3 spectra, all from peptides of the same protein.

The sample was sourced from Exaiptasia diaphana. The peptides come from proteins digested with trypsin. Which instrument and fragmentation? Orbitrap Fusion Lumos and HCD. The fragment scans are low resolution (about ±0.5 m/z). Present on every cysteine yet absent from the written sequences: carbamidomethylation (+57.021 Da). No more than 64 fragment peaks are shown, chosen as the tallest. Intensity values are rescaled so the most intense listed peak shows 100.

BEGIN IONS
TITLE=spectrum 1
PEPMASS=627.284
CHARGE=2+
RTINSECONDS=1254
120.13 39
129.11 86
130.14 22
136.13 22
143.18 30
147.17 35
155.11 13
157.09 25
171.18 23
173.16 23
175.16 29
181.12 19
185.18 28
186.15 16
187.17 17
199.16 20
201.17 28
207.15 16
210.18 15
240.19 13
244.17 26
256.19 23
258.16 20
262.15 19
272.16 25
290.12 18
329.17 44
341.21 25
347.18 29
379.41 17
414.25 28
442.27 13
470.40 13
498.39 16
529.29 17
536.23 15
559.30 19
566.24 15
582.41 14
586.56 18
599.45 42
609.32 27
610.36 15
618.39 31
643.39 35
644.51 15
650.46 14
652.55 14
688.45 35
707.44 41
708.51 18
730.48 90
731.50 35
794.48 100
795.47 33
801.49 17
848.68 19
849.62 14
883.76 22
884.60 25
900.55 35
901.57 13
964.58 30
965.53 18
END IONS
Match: ECGISGGAM[Oxidation]ISR, 0.99
Ion assignments: 794.48 is y8, 329.17 is b3-H2O, 707.44 is y7, 643.39 is b7-H2O, 795.47 is y8 isotope, 618.39 is precursor-H2O 2+, 964.58 is y10, 175.16 is y1, 347.18 is b3, 244.17 is y2-H2O, 272.16 is b2-H2O, 262.15 is a2 or y2, 708.51 is y7 isotope, 290.12 is b2, 965.53 is y10 isotope, 529.29 is b5-H2O, 644.51 is b7-H2O isotope, 650.46 is y6, 442.27 is b4-H2O

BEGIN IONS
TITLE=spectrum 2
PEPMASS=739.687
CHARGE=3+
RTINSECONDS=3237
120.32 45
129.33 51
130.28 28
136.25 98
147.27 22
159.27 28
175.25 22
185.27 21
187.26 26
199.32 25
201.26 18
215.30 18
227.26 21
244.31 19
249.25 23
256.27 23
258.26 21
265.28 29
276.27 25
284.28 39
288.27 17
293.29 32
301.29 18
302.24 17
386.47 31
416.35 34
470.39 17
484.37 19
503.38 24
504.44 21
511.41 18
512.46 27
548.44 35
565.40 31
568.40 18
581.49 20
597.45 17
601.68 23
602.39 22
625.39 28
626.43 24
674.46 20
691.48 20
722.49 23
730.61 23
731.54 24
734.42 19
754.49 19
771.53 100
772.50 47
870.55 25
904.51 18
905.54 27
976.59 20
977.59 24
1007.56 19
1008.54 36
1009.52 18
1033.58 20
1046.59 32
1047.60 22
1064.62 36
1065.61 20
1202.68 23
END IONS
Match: YEFQIGTSEEYVPYNHIK, 0.99
Ion assignments: 771.53 is y6, 136.25 is immonium Y, 129.33 is y1-H2O, 120.32 is immonium F, 293.29 is b2, 386.47 is y6 2+, 265.28 is a2, 870.55 is y7, 199.32 is y3 2+, 256.27 is y4 2+, 147.27 is y1, 1033.58 is y8, 674.46 is y5, 754.49 is y6-NH3, 568.40 is b4, 511.41 is y4

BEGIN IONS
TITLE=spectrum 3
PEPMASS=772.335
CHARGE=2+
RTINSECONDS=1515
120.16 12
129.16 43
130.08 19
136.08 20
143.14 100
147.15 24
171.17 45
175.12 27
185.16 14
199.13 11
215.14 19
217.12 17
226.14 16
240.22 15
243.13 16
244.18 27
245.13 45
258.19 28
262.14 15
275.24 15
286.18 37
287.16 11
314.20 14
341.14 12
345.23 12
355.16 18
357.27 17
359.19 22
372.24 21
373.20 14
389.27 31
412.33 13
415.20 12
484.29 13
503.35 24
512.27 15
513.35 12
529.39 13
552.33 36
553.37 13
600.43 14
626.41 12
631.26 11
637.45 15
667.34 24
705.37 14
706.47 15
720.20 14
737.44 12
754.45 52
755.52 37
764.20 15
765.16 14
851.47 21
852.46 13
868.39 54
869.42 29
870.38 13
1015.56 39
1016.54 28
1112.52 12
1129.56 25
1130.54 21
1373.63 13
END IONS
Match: AVDENFNSDYNQK, 0.99
Ion assignments: 143.14 is a2, 868.39 is y7, 754.45 is y6, 171.17 is b2, 129.16 is y1-H2O, 1015.56 is y8, 286.18 is b3, 552.33 is y4, 389.27 is y3, 869.42 is y7 isotope, 1016.54 is y8 isotope, 258.19 is a3 or y2-NH3, 1129.56 is y9, 147.15 is y1, 667.34 is y5, 1130.54 is y9 isotope, 372.24 is y3-NH3, 136.08 is immonium Y, 512.27 is b5-NH3, 275.24 is y2, 529.39 is b5, 1373.63 is y11, 553.37 is y4 isotope, 1112.52 is y9-NH3, 120.16 is immonium F, 415.20 is b4

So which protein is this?
Uncharacterized protein (A0A913YHD2).